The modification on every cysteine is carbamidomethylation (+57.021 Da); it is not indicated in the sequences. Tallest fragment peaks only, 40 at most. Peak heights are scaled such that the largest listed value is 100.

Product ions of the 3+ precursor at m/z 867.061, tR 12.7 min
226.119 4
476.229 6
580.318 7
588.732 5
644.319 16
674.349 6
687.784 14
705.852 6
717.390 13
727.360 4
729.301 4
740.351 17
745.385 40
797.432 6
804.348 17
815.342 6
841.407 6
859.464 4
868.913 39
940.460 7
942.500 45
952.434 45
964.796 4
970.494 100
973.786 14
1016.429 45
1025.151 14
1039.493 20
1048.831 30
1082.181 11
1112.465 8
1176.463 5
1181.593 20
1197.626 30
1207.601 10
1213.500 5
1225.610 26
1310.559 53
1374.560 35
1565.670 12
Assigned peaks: {"int. PQ": 226.119, "y4": 476.229, "y6-64": 580.318, "y10(2+)": 588.732, "y6": 644.319, "b6": 674.349, "y12(2+)": 687.784, "a7": 717.390, "y13-18(2+)": 729.301, "y7-64": 740.351, "b7": 745.385, "y7": 804.348, "y15(2+)": 815.342, "a9": 942.500, "y9-64": 952.434, "b9": 970.494, "y9": 1016.429, "y10-64": 1112.465, "y10": 1176.463, "a12": 1197.626, "b12-18": 1207.601, "b12": 1225.610, "y12-64": 1310.559, "y12": 1374.560}
Best hit: TRTEVSAPQPGTPTCPDCPAPM[+15.9949]GR (prob. 90%)
Modifications: oxidation on M22; Calculated monoisotopic mass: 2598.1625 Da; Intensity explained: 74%; Backbone bonds with an ion: 9 of 23; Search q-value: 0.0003; Protein's organism: Toxoplasma gondii; Order not shown by the fragments: T1-S6, P8-Q9, P10-T12, P13-T14, P16-D17, P19-A20, P21-R24

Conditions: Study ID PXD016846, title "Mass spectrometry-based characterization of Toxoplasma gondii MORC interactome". Species in the dataset: Toxoplasma gondii RH and Toxoplasma gondii PRU. Conditions of this sample: genotype: HA-Flag-tagged MORC, ku80 knockout; material: parasite cell extract, affinity purified eluate gel band; treatment: anti-FLAG pull-down of MORC. Protease for the digest: trypsin.